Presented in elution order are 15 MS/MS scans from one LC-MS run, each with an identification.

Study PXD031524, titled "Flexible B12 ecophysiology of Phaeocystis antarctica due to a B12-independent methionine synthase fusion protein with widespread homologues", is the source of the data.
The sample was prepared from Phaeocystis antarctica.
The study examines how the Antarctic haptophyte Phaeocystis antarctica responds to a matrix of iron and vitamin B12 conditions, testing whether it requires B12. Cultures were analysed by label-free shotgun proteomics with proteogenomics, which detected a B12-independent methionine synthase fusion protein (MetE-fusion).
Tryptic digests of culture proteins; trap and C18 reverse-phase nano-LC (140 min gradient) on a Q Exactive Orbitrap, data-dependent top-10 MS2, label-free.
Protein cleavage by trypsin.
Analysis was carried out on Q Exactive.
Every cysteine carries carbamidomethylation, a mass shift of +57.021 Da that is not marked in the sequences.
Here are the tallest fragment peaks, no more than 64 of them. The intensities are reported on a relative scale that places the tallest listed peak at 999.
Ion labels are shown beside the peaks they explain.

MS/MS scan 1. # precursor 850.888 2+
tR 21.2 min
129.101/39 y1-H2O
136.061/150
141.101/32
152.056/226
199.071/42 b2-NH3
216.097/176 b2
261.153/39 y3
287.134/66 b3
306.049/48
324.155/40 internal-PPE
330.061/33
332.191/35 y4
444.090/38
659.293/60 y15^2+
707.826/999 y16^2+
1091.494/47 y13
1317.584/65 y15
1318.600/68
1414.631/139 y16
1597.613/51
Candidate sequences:
- SQAPPESSAEGAEGAAGGK [0.90]
Calculated monoisotopic mass: 1699.7649 Da | Cleavages seen: 6 of 18 | Species: Phaeocystis antarctica | Stretches of unproven order: S1-Q2, P5-E6, S7-A15, G17-K19

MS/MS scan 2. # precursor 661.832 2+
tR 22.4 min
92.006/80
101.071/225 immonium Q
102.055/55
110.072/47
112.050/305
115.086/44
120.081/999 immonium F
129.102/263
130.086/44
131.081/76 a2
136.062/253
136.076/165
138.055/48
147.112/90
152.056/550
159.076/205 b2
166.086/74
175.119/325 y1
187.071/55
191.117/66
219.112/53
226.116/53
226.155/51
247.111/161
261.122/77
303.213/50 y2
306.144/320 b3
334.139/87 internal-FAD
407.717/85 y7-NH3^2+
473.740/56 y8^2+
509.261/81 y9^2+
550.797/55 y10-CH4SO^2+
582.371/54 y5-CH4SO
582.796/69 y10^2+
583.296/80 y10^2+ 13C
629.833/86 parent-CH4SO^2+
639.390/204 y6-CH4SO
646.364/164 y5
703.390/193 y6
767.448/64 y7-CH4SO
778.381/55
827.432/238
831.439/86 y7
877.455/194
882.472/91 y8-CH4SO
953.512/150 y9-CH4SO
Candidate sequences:
- SAFADQGPVM(ox)KR [0.99]
Calculated monoisotopic mass: 1321.6449 Da | Cleavages seen: 8 of 11 | Species: Phaeocystis antarctica | Stretches of unproven order: S1-A2, P8-M10

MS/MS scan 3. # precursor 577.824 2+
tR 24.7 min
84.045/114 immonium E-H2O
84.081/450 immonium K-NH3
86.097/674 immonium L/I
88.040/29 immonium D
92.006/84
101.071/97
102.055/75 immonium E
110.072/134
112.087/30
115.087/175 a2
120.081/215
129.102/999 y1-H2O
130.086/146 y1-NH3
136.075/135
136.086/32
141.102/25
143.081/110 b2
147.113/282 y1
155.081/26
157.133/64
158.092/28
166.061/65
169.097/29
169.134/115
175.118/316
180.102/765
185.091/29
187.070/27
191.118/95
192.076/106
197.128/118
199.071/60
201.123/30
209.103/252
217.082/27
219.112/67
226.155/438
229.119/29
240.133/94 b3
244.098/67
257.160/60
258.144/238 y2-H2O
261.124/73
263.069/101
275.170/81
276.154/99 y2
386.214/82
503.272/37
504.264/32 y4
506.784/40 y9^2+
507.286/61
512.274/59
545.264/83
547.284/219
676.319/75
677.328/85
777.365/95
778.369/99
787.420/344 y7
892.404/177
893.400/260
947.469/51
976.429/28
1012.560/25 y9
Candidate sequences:
- AAPKPSVLDEK [0.99]
Calculated monoisotopic mass: 1153.6343 Da | Cleavages seen: 6 of 10 | Stretches of unproven order: P5-V7, L8-D9

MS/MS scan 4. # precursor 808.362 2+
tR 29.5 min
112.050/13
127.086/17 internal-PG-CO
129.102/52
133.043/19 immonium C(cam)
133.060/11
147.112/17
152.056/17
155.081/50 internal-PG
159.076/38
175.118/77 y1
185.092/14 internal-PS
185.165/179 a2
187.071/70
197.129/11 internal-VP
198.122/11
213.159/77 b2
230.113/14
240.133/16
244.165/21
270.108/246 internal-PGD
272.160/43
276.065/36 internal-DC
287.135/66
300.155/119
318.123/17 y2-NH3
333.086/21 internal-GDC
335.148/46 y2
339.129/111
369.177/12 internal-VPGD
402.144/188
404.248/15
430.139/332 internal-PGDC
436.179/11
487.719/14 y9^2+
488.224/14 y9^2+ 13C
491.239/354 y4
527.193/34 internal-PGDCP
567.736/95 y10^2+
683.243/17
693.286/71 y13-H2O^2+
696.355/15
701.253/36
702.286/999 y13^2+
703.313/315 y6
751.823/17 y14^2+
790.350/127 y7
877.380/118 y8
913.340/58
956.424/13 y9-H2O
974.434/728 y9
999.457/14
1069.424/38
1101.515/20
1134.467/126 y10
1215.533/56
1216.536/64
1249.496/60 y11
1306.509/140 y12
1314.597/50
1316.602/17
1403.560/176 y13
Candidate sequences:
- IVPGDCPSSPDGVCR [0.99]
Calculated monoisotopic mass: 1614.7130 Da | Cleavages seen: 12 of 14 | Stretches of unproven order: P10-D11, G12-V13

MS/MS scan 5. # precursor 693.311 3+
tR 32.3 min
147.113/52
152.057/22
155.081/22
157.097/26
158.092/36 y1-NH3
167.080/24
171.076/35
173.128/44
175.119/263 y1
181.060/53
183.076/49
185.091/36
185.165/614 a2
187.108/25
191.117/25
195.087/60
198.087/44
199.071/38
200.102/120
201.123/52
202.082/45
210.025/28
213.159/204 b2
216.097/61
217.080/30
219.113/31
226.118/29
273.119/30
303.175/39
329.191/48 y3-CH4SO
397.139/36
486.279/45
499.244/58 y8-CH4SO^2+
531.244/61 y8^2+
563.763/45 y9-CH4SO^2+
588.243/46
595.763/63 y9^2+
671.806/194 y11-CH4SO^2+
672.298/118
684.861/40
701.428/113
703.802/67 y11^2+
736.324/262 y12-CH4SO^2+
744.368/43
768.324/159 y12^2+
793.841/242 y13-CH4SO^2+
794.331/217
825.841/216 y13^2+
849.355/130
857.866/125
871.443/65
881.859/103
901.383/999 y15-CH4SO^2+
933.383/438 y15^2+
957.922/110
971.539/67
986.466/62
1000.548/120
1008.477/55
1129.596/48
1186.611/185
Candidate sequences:
- VLSQDESEEGYRYEAM(ox)R [0.90]
Calculated monoisotopic mass: 2076.9058 Da | Cleavages seen: 7 of 16 | Species: Phaeocystis antarctica | Stretches of unproven order: V1-L2, S3-Q4, S7-E8, G10-M16

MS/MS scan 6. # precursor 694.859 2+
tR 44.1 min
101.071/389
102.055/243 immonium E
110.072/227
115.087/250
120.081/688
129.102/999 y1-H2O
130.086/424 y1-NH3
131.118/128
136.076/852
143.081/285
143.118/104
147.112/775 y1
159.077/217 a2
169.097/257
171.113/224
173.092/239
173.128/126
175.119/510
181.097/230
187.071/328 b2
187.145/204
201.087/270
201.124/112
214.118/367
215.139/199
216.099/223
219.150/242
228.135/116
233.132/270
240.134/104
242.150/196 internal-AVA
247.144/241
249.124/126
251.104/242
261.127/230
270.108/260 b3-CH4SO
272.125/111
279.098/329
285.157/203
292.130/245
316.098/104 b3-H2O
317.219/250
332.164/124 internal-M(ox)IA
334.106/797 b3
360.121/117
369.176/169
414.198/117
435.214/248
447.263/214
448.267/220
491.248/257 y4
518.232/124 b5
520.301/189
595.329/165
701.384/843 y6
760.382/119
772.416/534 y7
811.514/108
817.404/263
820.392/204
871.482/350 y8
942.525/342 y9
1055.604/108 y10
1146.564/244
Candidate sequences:
- GEM(ox)IAVAPLTNEK [0.99]
Calculated monoisotopic mass: 1387.7017 Da | Cleavages seen: 8 of 12 | Stretches of unproven order: G1-E2, P8-L9, T10-E12

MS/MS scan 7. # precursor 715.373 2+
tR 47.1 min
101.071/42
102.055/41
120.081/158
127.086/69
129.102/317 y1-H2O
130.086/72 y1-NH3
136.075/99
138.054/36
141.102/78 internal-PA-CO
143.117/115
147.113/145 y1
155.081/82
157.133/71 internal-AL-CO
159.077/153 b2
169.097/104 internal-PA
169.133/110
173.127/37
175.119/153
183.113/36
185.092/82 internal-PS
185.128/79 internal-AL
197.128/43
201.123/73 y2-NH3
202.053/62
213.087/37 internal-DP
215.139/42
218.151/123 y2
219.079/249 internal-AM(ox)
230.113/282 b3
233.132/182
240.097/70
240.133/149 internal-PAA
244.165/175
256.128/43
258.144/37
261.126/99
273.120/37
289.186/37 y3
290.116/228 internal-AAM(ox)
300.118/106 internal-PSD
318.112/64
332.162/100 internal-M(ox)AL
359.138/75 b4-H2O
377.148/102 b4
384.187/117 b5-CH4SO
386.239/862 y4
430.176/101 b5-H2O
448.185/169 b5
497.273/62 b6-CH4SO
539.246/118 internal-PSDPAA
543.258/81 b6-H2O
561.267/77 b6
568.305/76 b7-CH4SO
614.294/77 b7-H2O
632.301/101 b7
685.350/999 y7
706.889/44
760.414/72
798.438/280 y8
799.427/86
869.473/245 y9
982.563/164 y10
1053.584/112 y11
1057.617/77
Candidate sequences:
- SAAM(ox)ALAIPSDPAAK [0.99]
Calculated monoisotopic mass: 1428.7283 Da | Cleavages seen: 11 of 14 | Species: Phaeocystis antarctica | Stretches of unproven order: S1-A2, P9-D11

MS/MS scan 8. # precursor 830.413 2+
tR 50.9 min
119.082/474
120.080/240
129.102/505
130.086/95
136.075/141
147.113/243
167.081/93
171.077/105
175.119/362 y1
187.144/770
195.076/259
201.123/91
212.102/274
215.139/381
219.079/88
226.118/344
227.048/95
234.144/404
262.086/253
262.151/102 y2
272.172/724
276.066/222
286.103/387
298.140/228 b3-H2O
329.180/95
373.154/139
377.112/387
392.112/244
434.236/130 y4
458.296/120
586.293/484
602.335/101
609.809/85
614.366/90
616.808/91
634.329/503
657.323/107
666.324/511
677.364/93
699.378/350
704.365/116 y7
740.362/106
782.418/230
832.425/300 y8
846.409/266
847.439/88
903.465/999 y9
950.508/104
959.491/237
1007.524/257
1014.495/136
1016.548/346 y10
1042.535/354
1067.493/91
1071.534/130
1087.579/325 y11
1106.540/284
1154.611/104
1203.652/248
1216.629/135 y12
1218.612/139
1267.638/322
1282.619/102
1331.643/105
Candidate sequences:
- DTVQEALAQNGVTASR [0.90]
Calculated monoisotopic mass: 1658.8224 Da | Cleavages seen: 9 of 15 | Species: Phaeocystis antarctica | Stretches of unproven order: D1-Q4, N10-V12, T13-A14
Likely interfering peptide: TCDPNGPLM(ox)M(ox)YISK [z=2] - 147.113 is y1, 234.144 is y2, 262.086 is b2, 377.112 is b3, 657.323 is y5, 1014.495 is y8, 1282.619 is y11

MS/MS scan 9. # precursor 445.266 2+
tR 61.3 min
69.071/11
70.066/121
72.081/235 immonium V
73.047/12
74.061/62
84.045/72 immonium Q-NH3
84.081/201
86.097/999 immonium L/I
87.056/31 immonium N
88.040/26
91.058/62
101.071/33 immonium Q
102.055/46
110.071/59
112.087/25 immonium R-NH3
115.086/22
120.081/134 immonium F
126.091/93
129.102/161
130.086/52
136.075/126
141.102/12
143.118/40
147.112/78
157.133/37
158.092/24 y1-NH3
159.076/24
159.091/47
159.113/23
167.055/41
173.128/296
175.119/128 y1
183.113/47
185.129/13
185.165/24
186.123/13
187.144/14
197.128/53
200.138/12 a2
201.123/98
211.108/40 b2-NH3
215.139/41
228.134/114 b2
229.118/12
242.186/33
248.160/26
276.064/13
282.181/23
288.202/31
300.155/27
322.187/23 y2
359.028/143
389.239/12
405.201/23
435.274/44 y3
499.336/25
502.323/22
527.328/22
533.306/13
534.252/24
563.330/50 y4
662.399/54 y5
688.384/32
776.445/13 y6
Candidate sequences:
- LNVQIFR [0.99]
Calculated monoisotopic mass: 888.5181 Da | Cleavages seen: 6 of 6 | Species: Phaeocystis antarctica | Stretches of unproven order: none

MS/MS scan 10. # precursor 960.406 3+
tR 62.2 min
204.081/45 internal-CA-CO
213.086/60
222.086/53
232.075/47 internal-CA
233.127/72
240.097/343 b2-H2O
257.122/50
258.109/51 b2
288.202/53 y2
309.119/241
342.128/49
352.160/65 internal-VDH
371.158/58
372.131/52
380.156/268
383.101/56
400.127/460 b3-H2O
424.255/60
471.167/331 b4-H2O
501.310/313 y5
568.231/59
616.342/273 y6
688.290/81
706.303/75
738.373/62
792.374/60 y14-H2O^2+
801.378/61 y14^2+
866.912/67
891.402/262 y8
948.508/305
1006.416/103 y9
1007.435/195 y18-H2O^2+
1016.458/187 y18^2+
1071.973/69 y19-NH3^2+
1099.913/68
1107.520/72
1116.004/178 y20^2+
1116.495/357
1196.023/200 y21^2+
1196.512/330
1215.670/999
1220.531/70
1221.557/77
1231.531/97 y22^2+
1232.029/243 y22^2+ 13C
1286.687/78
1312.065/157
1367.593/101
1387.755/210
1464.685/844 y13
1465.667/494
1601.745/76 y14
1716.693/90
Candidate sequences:
- EQCACAQSEVDHPFTIDCDDAAAIR [0.99]
Calculated monoisotopic mass: 2878.1956 Da | Cleavages seen: 12 of 24 | Species: Phaeocystis antarctica | Stretches of unproven order: E1-Q2, A6-Q7, S8-D11, P13-I16, C18-D19, I24-R25

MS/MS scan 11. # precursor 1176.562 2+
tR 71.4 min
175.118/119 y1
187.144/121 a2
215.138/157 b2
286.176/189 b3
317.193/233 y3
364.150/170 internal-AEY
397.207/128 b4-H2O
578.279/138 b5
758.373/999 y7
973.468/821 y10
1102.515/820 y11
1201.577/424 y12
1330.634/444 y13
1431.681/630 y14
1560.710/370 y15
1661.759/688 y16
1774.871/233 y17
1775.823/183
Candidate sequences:
- TLAEYLTETEVEGGTPQTDAAR [0.99]
Calculated monoisotopic mass: 2351.1129 Da | Cleavages seen: 13 of 21 | Species: Phaeocystis antarctica | Stretches of unproven order: T1-L2, E4-Y5, G13-T15, P16-D19

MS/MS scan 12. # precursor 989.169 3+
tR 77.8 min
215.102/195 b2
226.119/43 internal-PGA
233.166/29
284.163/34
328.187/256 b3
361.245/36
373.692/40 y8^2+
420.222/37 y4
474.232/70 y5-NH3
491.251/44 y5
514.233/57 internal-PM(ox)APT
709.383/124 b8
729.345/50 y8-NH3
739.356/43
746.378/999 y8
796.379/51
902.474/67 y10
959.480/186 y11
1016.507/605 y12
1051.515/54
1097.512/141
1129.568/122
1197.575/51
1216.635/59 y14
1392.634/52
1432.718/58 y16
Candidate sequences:
- DVLVGPGAPM(ox)APTPTLSESLGGGVPTGASASR [0.90]
Calculated monoisotopic mass: 2964.4863 Da | Cleavages seen: 11 of 31 | Species: Phaeocystis antarctica | Stretches of unproven order: D1-V2, V4-A8, P9-L16, S17-E18, S19-L20, G23-V24, P25-G27, S29-R32

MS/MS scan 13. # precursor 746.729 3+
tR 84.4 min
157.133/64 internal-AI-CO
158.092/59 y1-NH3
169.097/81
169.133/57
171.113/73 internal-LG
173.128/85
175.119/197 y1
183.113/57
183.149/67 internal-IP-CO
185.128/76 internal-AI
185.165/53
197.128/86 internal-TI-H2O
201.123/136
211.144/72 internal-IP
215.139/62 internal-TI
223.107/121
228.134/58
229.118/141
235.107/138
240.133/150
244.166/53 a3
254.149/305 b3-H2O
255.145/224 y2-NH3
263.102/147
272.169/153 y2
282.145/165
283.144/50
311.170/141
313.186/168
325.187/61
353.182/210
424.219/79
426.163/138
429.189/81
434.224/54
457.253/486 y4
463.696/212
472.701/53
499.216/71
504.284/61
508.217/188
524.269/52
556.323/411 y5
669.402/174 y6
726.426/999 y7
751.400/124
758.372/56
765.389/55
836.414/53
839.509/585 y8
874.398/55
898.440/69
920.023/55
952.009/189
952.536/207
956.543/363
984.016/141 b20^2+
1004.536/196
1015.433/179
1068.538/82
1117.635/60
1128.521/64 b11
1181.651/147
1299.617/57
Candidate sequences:
- GTIPLM(ox)GHSM(ox)ASAILGLVGQPR [0.90]
Calculated monoisotopic mass: 2237.1660 Da | Cleavages seen: 8 of 21 | Stretches of unproven order: G1-A11, S12-I14, G19-Q20

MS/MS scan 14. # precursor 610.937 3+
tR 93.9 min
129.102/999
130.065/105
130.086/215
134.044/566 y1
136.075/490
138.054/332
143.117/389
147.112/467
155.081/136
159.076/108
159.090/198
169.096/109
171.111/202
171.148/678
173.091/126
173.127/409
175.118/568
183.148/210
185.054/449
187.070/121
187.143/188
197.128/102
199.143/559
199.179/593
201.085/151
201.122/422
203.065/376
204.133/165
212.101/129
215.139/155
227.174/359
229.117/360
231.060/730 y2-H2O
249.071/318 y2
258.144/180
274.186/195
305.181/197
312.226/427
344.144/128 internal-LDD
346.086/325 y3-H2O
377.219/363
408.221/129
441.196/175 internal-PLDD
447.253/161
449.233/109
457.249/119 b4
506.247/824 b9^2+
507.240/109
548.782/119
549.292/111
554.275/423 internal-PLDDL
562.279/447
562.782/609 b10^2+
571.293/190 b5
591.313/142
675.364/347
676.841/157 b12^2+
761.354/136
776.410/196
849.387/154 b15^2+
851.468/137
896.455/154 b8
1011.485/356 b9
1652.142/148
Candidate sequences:
- KRGDNPLDDLLDDDDD [0.99]
Calculated monoisotopic mass: 1829.7915 Da | Cleavages seen: 8 of 15 | Species: Phaeocystis antarctica | Stretches of unproven order: K1-D4, P6-D8, L11-D12

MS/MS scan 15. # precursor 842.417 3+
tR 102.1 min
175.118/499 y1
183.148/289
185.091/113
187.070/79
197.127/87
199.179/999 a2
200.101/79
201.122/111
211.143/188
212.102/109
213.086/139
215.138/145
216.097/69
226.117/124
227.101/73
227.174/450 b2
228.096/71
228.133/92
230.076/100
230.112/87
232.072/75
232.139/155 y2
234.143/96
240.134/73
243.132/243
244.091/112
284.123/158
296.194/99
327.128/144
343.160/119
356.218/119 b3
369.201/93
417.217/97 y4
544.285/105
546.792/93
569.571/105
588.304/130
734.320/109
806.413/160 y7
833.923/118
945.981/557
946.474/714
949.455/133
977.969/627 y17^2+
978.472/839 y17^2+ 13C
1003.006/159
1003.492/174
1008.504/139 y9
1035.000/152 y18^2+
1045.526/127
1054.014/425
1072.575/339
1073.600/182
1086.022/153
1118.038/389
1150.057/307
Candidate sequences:
- LLETNPNAFRDM(ox)VTTFLEANGR [0.90]
Calculated monoisotopic mass: 2524.2380 Da | Cleavages seen: 9 of 21 | Species: Phaeocystis antarctica | Stretches of unproven order: P6-V13, F16-E18, A19-N20